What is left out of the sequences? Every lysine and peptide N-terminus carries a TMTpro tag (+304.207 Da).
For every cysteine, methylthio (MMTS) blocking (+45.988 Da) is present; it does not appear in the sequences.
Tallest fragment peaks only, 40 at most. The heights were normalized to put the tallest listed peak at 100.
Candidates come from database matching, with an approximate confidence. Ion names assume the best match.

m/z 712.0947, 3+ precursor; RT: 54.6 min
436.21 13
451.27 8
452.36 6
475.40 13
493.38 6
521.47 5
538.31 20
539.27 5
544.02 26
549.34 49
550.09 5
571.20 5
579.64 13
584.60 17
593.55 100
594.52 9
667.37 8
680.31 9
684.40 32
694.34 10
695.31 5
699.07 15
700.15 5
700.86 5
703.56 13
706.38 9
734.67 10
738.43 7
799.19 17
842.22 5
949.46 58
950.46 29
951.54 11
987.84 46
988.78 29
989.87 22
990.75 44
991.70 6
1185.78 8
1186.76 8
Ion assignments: y1 +K = 451.27; y2 +S = 538.31; y3 +E = 667.37; y4 +A = 738.43; y6 +PN = 949.46; y6(2+) = 475.40; b3(2+) +FKT = 493.38; b4(2+) +T = 544.02; b5 +V = 1185.78; b5(2+) = 593.55; b7(2+) +PN = 699.07; b8(2+) +A = 734.67; b9(2+) +E = 799.19; b5-H2O(2+) = 584.60; prec-H2O(3+) = 706.38; y2 13C = 539.27; y6 13C = 950.46
Matches:
  FKTTVPNAESK (confidence 99%)
Modifications: only the fixed ones
Chemical formula: C78[13C]21H163N17[15N]6O27
Theoretical neutral mass: 2133.2615 Da
Protein: THO complex subunit 2 (THOC2, Q8NI27)
Precursor neutral mass: 2133.262 Da
Order not fixed by the main ion series: F1-T3, P6-N7

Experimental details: This sample is of Homo sapiens origin. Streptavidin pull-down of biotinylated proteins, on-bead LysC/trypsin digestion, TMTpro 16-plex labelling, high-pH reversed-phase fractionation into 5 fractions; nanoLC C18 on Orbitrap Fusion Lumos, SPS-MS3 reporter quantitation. Enzymatic digestion was performed using trypsin. Instrument: Orbitrap Fusion Lumos (fragmentation by CID). Expect fragment mass errors of up to 0.5 m/z.